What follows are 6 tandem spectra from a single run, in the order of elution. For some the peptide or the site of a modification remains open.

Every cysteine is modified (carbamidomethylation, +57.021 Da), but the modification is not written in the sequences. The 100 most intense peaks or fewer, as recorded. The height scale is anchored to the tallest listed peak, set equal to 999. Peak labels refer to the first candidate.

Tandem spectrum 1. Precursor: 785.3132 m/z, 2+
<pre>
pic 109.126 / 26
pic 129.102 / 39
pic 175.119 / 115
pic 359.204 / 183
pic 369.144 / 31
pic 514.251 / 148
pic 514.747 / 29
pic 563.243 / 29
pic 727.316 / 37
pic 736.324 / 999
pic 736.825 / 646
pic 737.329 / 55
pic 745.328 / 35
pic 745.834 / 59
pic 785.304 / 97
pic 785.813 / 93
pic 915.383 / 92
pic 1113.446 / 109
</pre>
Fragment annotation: [(736.324, "precursor-H3PO4^2+"), (736.825, "precursor-H3PO4^2+ isotope"), (359.204, "y3"), (514.251, "y10-H3PO4^2+"), (175.119, "y1"), (1113.446, "b11-H3PO4"), (915.383, "b9"), (737.329, "precursor-H3PO4^2+ 2nd isotope"), (563.243, "y10^2+")]
Proposed sequence: (ac)-SEADAGARDES(ph)PSR
Reliability: probable, 90%

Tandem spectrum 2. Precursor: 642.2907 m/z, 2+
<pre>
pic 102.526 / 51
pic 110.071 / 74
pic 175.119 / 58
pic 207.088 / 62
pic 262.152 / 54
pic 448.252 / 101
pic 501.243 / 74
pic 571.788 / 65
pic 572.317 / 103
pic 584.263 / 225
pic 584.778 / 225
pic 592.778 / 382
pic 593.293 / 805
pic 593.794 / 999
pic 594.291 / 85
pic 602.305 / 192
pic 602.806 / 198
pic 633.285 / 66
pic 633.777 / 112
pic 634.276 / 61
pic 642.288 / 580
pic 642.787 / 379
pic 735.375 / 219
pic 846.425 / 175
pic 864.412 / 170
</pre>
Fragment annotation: [(593.794, "precursor-H3PO4^2+ isotope"), (593.293, "precursor-H3PO4^2+"), (642.288, "precursor^2+"), (642.787, "precursor^2+ isotope"), (846.425, "y8"), (633.777, "precursor-NH3^2+"), (448.252, "y4"), (594.291, "precursor-H3PO4^2+ 2nd isotope"), (633.285, "precursor-H2O^2+"), (634.276, "precursor-NH3^2+ isotope"), (175.119, "y1"), (262.152, "y2")]
Proposed sequence: NRS(ph)PSVDSVSR
Reliability: probable, 90%

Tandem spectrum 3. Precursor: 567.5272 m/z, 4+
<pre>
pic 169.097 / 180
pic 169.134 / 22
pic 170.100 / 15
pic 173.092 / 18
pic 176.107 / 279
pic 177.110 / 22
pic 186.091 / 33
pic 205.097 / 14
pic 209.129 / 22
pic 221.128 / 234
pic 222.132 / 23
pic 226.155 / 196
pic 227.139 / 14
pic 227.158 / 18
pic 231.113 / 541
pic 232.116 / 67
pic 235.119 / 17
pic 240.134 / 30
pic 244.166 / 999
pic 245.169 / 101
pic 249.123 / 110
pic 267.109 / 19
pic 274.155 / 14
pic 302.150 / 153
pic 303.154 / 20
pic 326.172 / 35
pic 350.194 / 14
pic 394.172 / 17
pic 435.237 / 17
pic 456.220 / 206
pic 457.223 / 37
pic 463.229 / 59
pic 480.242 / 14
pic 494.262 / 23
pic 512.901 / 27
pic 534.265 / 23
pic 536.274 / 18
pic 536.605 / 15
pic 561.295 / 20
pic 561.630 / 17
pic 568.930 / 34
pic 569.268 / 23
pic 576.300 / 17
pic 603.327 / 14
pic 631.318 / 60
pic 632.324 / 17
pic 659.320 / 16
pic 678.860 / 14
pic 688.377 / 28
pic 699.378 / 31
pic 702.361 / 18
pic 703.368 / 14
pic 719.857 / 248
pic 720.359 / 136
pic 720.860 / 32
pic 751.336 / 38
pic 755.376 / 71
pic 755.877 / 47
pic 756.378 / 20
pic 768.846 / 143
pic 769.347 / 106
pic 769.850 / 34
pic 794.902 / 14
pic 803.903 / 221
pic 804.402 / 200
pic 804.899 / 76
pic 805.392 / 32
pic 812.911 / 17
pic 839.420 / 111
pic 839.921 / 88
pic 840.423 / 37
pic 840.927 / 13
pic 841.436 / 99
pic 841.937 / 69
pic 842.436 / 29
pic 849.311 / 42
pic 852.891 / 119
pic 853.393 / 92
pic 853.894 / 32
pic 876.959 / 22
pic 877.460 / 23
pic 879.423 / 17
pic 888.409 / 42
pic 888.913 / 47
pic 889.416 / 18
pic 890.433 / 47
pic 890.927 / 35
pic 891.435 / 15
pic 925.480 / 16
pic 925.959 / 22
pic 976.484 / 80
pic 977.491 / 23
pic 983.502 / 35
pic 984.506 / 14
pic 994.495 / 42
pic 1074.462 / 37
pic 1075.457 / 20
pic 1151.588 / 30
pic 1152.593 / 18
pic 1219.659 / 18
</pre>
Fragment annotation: [(244.166, "y2"), (231.113, "b2-H2O"), (221.128, "a2"), (456.220, "internal PRSD"), (226.155, "y2-H2O"), (169.097, "internal AP"), (302.150, "b3-H2O"), (249.123, "b2"), (245.169, "y2 isotope"), (841.436, "y15-H3PO4^2+"), (841.937, "y15-H3PO4^2+ isotope"), (232.116, "b2-H2O isotope"), (631.318, "internal PAPVEH"), (463.229, "internal PVEH"), (890.433, "y15^2+"), (994.495, "y9-H3PO4"), (1074.462, "y9-H2O"), (457.223, "internal PRSD isotope"), (890.927, "y15^2+ isotope"), (326.172, "internal PVE"), (699.378, "y6"), (240.134, "internal APA"), (842.436, "y15-H3PO4^2+ 2nd isotope"), (688.377, "internal PVEHPK"), (877.460, "y16-H3PO4^2+ isotope"), (494.262, "internal PAPVE"), (222.132, "a2 isotope"), (925.959, "y16^2+"), (876.959, "y16-H3PO4^2+"), (303.154, "b3-H2O isotope"), (1075.457, "y9-H2O isotope"), (267.109, "internal EH"), (1219.659, "y11-H3PO4"), (227.158, "y2-H2O isotope"), (173.092, "internal TA"), (632.324, "internal PAPVEH isotope"), (235.119, "internal HP"), (925.480, "y17-H3PO4^2+"), (659.320, "y11^2+"), (170.100, "internal AP isotope"), (891.435, "y15^2+ 2nd isotope"), (350.194, "y6^2+"), (227.139, "y2-NH3"), (678.860, "y12-H3PO4^2+")]
Proposed sequence: FTAPAPVEHPKPES(ph)PRSDPK
Reliability: probable, 90%

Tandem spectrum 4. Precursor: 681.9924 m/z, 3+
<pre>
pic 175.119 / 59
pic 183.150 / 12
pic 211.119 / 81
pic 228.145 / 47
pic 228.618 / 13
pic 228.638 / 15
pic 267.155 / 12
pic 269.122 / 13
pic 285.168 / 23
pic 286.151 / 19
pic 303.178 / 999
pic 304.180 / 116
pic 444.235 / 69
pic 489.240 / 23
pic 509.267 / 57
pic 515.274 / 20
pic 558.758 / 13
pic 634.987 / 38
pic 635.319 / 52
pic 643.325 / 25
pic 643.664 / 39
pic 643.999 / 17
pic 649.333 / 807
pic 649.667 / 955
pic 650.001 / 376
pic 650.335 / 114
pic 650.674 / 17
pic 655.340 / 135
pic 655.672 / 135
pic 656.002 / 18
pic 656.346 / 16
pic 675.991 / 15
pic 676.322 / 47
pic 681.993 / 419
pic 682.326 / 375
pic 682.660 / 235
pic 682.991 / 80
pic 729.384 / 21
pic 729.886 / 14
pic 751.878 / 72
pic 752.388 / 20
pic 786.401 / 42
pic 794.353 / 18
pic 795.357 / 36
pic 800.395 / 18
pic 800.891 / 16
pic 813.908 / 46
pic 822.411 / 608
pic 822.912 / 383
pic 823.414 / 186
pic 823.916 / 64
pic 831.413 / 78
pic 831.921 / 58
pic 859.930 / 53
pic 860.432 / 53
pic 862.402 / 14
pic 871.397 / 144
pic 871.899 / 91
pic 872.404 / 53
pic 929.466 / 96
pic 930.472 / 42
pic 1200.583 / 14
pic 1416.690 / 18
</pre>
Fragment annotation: [(303.178, "y2"), (649.667, "precursor-H3PO4^3+ isotope"), (649.333, "precursor-H3PO4^3+"), (822.411, "b16-H3PO4^2+"), (681.993, "precursor^3+"), (822.912, "b16-H3PO4^2+ isotope"), (650.001, "precursor-H3PO4^3+ 2nd isotope"), (682.326, "precursor^3+ isotope"), (682.660, "precursor^3+ 2nd isotope"), (823.414, "b16-H3PO4^2+ 2nd isotope"), (871.397, "b16^2+"), (304.180, "y2 isotope"), (650.335, "precursor-H3PO4^3+ 3rd isotope"), (929.466, "y8"), (871.899, "b16^2+ isotope"), (211.119, "b2-NH3"), (682.991, "precursor^3+ 3rd isotope"), (751.878, "y14^2+"), (444.235, "b4-H3PO4"), (823.916, "b16-H3PO4^2+ 3rd isotope"), (175.119, "y1"), (509.267, "b10-H3PO4^2+"), (859.930, "y16-H3PO4^2+"), (860.432, "y16-H3PO4^2+ isotope"), (872.404, "b16^2+ 2nd isotope"), (228.145, "b2"), (676.322, "precursor-NH3^3+"), (786.401, "y15-H3PO4^2+"), (930.472, "y8 isotope"), (285.168, "y2-H2O"), (489.240, "y4"), (729.384, "b14-H3PO4^2+"), (515.274, "b5-H3PO4"), (286.151, "y2-NH3"), (675.991, "precursor-H2O^3+"), (862.402, "b16-H2O^2+"), (729.886, "b14-H3PO4^2+ isotope")]
Proposed sequence: ARFS(ph)AASSTRPITEADQR
Reliability: probable, 90%

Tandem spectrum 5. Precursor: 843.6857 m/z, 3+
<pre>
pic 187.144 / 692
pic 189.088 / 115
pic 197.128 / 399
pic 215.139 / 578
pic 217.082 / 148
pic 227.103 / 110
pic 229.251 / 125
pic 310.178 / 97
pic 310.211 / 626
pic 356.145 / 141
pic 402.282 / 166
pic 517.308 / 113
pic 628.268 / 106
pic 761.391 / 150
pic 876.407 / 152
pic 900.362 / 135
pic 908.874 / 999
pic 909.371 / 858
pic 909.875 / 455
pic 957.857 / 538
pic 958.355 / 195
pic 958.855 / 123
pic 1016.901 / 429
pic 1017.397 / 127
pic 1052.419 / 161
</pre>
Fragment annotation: [(908.874, "y15-H3PO4^2+"), (909.371, "y15-H3PO4^2+ isotope"), (187.144, "a2"), (310.211, "b3-H2O"), (215.139, "b2"), (957.857, "y15^2+"), (909.875, "y15-H3PO4^2+ 2nd isotope"), (1016.901, "y17-H3PO4^2+"), (197.128, "b2-H2O"), (958.355, "y15^2+ isotope"), (402.282, "y3"), (1052.419, "y18-H3PO4^2+"), (876.407, "y7"), (761.391, "y6"), (217.082, "internal SE"), (356.145, "internal EPE"), (1017.397, "y17-H3PO4^2+ isotope"), (958.855, "y15^2+ 2nd isotope"), (189.088, "internal SE-CO"), (517.308, "y4"), (227.103, "internal EP")]
Proposed sequence: LTLASEPEES(ph)EEEEDDEDVRK
Reliability: probable, 90%

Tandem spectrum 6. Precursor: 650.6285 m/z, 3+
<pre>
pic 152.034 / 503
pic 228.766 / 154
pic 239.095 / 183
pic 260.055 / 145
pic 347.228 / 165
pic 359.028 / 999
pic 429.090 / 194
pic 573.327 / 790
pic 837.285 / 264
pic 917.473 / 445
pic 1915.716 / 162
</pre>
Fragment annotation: [(573.327, "y5"), (917.473, "y8"), (837.285, "b7"), (347.228, "y3")]
Proposed sequence: T(ph)PVSPCDPVCAIPESIK
Reliability: uncertain, 50%
Not ruled out: TPVS(ph)PCDPVCAIPESIK, uncertain, 40%
The site of the modification is ambiguous.

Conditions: Species: Caenorhabditis elegans. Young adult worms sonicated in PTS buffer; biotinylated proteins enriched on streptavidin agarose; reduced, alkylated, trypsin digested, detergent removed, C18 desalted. Sample conditions: material: whole animals, neuronal proteins labelled by TurboID; genotype: pan-neuronal pkc-1(A160E) gain of function; pan-neuronal TurboID; time: young adult; extract: streptavidin-enriched proteins, phosphopeptides. Digestion was done with trypsin. Precursors were fragmented using HCD; instrument: Q Exactive HF.